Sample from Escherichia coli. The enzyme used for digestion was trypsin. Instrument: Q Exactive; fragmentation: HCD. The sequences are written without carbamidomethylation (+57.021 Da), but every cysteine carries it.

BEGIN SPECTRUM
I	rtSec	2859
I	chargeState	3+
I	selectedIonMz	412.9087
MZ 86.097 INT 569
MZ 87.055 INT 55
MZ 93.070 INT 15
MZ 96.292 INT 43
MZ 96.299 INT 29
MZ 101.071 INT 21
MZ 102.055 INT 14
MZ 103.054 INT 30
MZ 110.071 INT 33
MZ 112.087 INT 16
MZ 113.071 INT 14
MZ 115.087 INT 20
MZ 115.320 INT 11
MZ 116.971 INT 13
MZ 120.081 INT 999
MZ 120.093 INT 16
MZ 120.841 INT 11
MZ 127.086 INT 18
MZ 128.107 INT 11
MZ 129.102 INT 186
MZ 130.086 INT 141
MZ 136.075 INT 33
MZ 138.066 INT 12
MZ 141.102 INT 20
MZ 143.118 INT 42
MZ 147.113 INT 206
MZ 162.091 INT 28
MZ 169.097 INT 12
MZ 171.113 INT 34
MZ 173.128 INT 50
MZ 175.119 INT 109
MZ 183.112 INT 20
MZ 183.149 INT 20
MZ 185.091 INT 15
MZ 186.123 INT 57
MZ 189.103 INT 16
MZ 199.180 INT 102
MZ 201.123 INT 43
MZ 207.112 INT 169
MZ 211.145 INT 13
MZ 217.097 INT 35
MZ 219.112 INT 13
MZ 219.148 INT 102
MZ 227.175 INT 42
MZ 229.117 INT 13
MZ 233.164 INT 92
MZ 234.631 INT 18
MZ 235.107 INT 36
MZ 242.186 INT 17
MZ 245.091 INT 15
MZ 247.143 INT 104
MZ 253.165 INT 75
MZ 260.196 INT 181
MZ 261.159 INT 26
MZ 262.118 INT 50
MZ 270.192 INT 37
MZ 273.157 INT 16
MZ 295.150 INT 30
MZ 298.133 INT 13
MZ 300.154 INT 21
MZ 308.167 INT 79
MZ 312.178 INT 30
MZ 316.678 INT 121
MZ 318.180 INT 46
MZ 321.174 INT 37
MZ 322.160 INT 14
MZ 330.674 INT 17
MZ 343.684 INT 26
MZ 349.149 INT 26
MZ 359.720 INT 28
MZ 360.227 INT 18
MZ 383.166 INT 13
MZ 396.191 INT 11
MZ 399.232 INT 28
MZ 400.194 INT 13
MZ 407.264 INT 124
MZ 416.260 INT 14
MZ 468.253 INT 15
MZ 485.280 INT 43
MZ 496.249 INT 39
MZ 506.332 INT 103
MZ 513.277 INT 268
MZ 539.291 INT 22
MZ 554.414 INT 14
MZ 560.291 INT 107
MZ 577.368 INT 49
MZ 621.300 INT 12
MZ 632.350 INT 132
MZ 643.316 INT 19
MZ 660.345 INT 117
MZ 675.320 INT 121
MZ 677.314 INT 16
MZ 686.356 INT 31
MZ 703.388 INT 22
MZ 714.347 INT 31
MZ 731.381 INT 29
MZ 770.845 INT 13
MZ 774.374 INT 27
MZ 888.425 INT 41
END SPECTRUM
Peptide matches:
- LRENFAVFLK (0.99)
Mods: none | Precursor error: +1.3 ppm | Share of listed intensity explained: 66% | Bond coverage: 8 of 9 | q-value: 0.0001 | From protein: Mannonate dehydratase (uxuA, Q8XEG9) | Location: 208-217 | Protein's organism: Escherichia coli | Observed mass: 1235.704 Da | Order taken from the database: L1-R2
Peak labels: 120.081 [imm. F]; 86.097 [imm. L/I]; 513.277 [b4]; 147.113 [y1]; 129.102 [y1-H2O]; 260.196 [y2]; 130.086 [y1-NH3]; 632.350 [a5]; 407.264 [y3]; 660.345 [b5]; 247.143 [int(VF)]; 506.332 [y4]; 219.148 [int(VF-CO)]; 233.164 [int(FL-CO)]; 253.165 [b2-NH3]; 87.055 [imm. N]; 262.118 [int(NF)]; 577.368 [y5]; 318.180 [int(FAV)]; 485.280 [a4]; 143.118 [int(AV-CO)]; 496.249 [b4-NH3]; 270.192 [b2]; 171.113 [int(AV)]; 731.381 [b6]; 399.232 [b3]; 261.159 [int(FL)]; 703.388 [a6]; 643.316 [b5-NH3]; 360.227 [int(VFL)]; 127.086 [b2-NH3²⁺]; 330.674 [b5²⁺]; 242.186 [y2-H2O]; 112.087 [imm. R-NH3]; 322.160 [b5-NH3²⁺]; 102.055 [imm. E]; 400.194 [int(REN)]; 219.112 [int(FA)]